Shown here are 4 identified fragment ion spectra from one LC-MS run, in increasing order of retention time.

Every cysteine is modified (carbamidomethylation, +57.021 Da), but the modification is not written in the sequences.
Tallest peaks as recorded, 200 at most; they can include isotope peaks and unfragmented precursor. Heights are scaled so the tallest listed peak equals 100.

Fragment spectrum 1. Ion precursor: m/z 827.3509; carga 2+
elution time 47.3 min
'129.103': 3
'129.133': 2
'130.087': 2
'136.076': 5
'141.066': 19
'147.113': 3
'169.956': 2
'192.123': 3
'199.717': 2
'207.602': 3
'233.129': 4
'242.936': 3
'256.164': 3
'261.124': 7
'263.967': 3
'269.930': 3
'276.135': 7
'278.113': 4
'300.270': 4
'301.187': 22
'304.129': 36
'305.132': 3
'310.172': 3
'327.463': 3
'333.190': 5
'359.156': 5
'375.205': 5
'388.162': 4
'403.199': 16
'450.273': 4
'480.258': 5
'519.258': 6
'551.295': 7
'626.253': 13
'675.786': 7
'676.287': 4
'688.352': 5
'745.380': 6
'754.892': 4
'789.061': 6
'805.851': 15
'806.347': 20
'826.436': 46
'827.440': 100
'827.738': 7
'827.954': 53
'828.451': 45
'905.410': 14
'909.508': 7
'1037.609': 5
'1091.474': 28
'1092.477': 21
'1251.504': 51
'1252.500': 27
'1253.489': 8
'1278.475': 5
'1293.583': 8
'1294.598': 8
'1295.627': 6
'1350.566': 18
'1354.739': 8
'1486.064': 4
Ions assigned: y3 +SAR at 333.190 | y4 +F at 480.258 | y5 +A at 551.295 | y6 +H at 688.352 | y7 +G at 745.380 | y8 +C at 905.410 | y10 +GE at 1091.474 | y11 +C at 1251.504 | y11^2 at 626.253 | y12 +V at 1350.566 | y12^2 at 675.786 | b1 +(+43.01)-P at 141.066 | b2 +Y at 304.129 | b3 +V at 403.199 | a2 at 276.135 | a3 at 375.205 | imm Y at 136.076 | b2 iso1 at 305.132 | y12^2 iso1 at 676.287 | y10 iso1 at 1092.477 | y11 iso1 at 1252.500
Proposed sequence: (+43.01)-PYVCGECGHAFSAR (high)

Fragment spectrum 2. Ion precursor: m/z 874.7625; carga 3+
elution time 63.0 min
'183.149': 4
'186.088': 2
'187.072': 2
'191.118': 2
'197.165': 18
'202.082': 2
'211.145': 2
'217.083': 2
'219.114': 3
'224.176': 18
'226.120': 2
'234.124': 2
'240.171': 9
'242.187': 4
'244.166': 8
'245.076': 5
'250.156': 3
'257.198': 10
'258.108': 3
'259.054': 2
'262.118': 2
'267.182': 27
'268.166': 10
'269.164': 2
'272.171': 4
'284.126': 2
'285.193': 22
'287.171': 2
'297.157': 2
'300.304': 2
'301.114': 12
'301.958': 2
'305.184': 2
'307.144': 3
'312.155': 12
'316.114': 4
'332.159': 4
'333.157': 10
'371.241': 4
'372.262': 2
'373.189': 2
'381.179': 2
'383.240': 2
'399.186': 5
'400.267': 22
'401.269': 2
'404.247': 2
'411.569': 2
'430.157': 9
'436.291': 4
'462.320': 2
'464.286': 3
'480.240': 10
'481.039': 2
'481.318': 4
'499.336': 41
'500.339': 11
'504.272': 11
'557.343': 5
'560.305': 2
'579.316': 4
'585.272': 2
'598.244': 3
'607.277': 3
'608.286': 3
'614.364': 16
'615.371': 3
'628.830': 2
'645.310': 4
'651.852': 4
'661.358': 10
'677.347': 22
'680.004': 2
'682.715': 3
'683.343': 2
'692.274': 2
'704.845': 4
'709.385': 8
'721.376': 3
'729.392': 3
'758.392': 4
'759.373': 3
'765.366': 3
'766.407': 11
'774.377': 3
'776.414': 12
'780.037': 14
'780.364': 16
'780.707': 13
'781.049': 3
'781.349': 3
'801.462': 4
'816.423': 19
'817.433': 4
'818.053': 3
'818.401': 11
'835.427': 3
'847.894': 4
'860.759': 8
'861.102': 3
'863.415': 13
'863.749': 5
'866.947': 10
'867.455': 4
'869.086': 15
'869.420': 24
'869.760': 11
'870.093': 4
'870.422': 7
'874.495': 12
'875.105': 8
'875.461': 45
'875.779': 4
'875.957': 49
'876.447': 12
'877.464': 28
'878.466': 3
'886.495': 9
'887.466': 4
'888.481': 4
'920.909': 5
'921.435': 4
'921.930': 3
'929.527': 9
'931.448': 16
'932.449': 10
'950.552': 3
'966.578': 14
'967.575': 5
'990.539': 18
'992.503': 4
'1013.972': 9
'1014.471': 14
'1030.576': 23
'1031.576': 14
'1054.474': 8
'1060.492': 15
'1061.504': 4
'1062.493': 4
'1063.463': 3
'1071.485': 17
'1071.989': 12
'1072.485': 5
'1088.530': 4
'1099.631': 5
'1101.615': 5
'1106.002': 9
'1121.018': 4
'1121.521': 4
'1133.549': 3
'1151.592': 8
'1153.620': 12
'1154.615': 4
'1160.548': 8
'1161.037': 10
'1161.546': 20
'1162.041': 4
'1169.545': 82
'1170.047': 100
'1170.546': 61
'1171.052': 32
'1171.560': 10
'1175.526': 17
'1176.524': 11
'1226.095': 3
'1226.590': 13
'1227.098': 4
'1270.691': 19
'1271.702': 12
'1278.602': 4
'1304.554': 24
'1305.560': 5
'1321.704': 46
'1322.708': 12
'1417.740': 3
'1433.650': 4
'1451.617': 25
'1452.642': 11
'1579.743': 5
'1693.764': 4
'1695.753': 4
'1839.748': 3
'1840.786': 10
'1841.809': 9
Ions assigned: y3 +PRK at 400.267 | y4 +V at 499.336 | y5 +D at 614.364 | y6 +D at 729.392 | y7 +S at 816.423 | y8 +D at 931.448 | y9 +E at 1060.492 | y10 +D at 1175.526 | y11 +E at 1304.554 | y12 +F at 1451.617 | y13 +K at 1579.743 | y14 +N at 1693.764 | y15^2 +F at 920.909 | y17^2 +SV at 1013.972 | y18^2 +D at 1071.485 | y19^2 +V at 1121.018 | y20^2 +P at 1169.545 | y20^3 at 780.037 | y21^2 +L at 1226.095 | b2 +(+43.01)-KL at 285.193 | b4 +PV at 481.318 | b20^2 at 1160.548 | y3-NH3 at 383.240 | y13-H2O^2 at 781.349 | b2-H2O at 267.182 | b2-NH3 at 268.166 | b4-NH3 at 464.286 | b5-NH3 at 579.316 | b10-H2O at 1153.620 | a2 at 257.198 | precursor-NH3^3 at 869.086 | int LP-CO at 183.149 | int LP at 211.145 | int ED-CO at 217.083 | int FN-CO at 234.124 | int ED at 245.076 | int FN at 262.118 | int PVD at 312.155 | int PVDS at 399.186 | y3 iso1 at 401.269 | y4 iso1 at 500.339 | y5 iso1 at 615.371 | y7 iso1 at 817.433 | precursor-NH3^3 iso1 at 869.420 | precursor-NH3^3 iso2 at 869.760 | precursor-NH3^3 iso3 at 870.093 | y8 iso1 at 932.449 | y17^2 iso1 at 1014.471 | y9 iso1 at 1061.504 | y18^2 iso1 at 1071.989 | y18^2 iso2 at 1072.485 | y19^2 iso1 at 1121.521 | b10-H2O iso1 at 1154.615 | y20^2 iso1 at 1170.047 | y20^2 iso2 at 1170.546 | y20^2 iso3 at 1171.052 | y10 iso1 at 1176.524 | y11 iso1 at 1305.560
Proposed sequence: (+43.01)-KLPVDSVFNKFEDEDSDDVPRK (high)

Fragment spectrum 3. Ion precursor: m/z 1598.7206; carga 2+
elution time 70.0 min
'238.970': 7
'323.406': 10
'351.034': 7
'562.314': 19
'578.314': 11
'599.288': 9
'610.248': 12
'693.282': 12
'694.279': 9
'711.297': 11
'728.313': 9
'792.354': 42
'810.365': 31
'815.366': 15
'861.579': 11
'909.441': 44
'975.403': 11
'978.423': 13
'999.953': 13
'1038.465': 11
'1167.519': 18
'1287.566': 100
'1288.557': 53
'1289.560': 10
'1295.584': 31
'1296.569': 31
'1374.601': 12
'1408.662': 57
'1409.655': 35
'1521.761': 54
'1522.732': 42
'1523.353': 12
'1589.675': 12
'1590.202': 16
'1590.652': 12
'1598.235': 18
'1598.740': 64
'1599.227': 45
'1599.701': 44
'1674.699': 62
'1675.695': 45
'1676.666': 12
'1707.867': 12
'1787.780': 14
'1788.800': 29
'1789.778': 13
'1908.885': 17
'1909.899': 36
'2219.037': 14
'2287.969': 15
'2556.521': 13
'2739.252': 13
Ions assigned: y5 at 599.288 | y7 +SE at 815.366 | y8 +Y at 978.423 | y11 +PPD at 1287.566 | y12 +S at 1374.601 | y15 +GEN at 1674.699 | y16 +I at 1787.780 | b5 at 610.248 | b6 +T at 711.297 | b7 +V at 810.365 | b8 +V at 909.441 | b9 +E at 1038.465 | b10 +E at 1167.519 | b11 +Q at 1295.584 | b12 +I at 1408.662 | b13 +I at 1521.761 | b17 at 1908.885 | b6-H2O at 693.282 | b7-H2O at 792.354 | b6-H2O iso1 at 694.279 | b12 iso1 at 1409.655 | y15 iso1 at 1675.695 | b17 iso1 at 1909.899
Proposed sequence: DIDHETVVEEQIIGENSPPDYSEYMTGK picked at isotope +1 (fairly high)

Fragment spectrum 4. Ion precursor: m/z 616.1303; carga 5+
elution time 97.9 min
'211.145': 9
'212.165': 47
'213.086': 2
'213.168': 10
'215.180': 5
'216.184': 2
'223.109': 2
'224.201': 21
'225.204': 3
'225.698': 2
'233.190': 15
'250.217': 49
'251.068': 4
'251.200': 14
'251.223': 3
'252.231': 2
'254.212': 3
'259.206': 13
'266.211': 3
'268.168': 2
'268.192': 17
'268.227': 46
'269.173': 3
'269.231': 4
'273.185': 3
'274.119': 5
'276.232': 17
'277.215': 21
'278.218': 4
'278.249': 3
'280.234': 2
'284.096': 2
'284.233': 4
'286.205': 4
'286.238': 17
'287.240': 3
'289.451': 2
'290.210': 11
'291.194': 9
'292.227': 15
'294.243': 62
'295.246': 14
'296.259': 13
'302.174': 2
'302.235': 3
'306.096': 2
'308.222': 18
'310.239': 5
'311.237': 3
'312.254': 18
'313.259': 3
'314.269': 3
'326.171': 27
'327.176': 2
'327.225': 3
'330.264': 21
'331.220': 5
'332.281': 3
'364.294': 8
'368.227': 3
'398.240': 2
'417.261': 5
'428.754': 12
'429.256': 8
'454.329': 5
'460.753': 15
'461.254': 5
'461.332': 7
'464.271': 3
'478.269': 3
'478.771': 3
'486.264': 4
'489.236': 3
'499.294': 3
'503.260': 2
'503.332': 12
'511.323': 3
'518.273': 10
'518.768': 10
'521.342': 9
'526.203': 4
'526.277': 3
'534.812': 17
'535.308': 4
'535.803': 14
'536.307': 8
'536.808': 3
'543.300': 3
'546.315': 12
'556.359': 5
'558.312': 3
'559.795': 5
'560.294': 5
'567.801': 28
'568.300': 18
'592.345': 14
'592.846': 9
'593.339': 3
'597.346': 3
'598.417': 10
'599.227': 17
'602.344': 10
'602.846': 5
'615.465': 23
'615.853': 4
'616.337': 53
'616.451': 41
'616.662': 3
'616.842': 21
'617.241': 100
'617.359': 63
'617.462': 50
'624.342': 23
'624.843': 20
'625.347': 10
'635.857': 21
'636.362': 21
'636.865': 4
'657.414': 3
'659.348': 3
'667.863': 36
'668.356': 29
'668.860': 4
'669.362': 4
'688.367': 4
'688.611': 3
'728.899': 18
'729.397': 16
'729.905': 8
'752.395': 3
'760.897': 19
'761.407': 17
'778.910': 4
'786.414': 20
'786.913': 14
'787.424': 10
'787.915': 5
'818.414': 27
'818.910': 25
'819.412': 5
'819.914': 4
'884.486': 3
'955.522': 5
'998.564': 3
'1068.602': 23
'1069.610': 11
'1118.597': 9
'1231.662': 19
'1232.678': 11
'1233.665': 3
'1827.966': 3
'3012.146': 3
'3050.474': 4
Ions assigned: y2 +RR at 331.220 | y7^2 at 460.753 | y8^2 +D at 518.273 | y9^2 +V at 567.801 | y10^2 +I at 624.342 | y11^2 +S at 667.863 | y12^2 +W at 760.897 | y13^2 +D at 818.414 | b2 +IP at 211.145 | b5 +TAK at 511.323 | b9^2 at 499.294 | b10 +A at 1068.602 | b10^2 at 534.812 | b11 +Y at 1231.662 | b14^2 +PLD at 778.910 | y4-CH4SO at 543.300 | y7-CH4SO^2 at 428.754 | y9-CH4SO^2 at 535.803 | y10-CH4SO^2 at 592.345 | y11-CH4SO^2 at 635.857 | y11-NH3^2 at 659.348 | y12-CH4SO^2 at 728.899 | y12-NH3^2 at 752.395 | y13-CH4SO^2 at 786.414 | y15-H2O at 1827.966 | int PLD at 326.171 | int PTAK at 398.240 | int YPLD at 489.236 | int PLD iso1 at 327.176 | y7-CH4SO^2 iso1 at 429.256 | y7^2 iso1 at 461.254 | y9-CH4SO^2 iso1 at 536.307 | y9-CH4SO^2 iso2 at 536.808 | y9^2 iso1 at 568.300 | y10-CH4SO^2 iso1 at 592.846 | y10^2 iso1 at 624.843 | y10^2 iso2 at 625.347 | y11-CH4SO^2 iso1 at 636.362 | y11-CH4SO^2 iso2 at 636.865 | y12-CH4SO^2 iso1 at 729.397 | y12-CH4SO^2 iso2 at 729.905 | y13-CH4SO^2 iso1 at 786.913 | y13^2 iso1 at 818.910 | y13^2 iso2 at 819.412 | y13^2 iso3 at 819.914 | b10 iso1 at 1069.610
Proposed sequence: IPTAKPELFAYPLDWSIVDSILM(+15.99)ERR (high)

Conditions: Organism(s): Homo sapiens. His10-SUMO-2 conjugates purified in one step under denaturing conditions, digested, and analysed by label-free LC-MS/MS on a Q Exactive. Conditions of this sample: strain: U2OS; treatment: untreated; time: 0 h; extract: His10-SUMO-2 conjugate purification (denaturing). Digestion protease: trypsin. Fragmentation was done with HCD.